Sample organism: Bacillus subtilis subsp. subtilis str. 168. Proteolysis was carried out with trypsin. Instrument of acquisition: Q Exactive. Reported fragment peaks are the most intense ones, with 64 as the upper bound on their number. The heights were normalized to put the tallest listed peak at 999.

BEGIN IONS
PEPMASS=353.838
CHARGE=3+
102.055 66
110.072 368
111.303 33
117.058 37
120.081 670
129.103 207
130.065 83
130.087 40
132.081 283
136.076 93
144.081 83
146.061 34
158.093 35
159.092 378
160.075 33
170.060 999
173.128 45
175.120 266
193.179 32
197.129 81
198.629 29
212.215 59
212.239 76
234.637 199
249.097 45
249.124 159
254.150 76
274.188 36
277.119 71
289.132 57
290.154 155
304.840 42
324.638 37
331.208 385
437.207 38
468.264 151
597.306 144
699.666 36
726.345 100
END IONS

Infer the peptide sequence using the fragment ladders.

For the precursor at m/z 353.838 in charge state 3+, the neutral mass is 1058.492 Da.

Reading from the C-terminal end, the y series starts at water plus a proton (19.018):
y1 175.120: +156.102 = R
y2 274.188: +99.068 = V
y3 331.208: +57.020 = G
y4 468.264: +137.056 = H
y5 597.306: +129.042 = E
y6 726.345: +129.039 = E
Final y -> MH+: 333.15 = a gap (could be F + W, in either order)

Combined: (333.15 Da)EEHGVR. These steps give only the mass of each gap.

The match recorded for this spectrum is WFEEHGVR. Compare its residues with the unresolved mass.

333.15 Da is WF, whose residues add up to 333.148.
Whole peptide: calculated 1058.493 Da, measured 1058.492.

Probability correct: 99%
Fragment assignments: 175.120: y1; 274.188: y2; 331.208: y3; 468.264: y4; 234.637: y4^2+; 597.306: y5; 726.345: y6; 437.207: y7^2+; 158.093: y1-NH3; 290.154: y5-H2O^2+; 249.124: internal FE-CO; 277.119: internal FE; 102.055: immonium E; 110.072: immonium H; 120.081: immonium F; 159.092: immonium W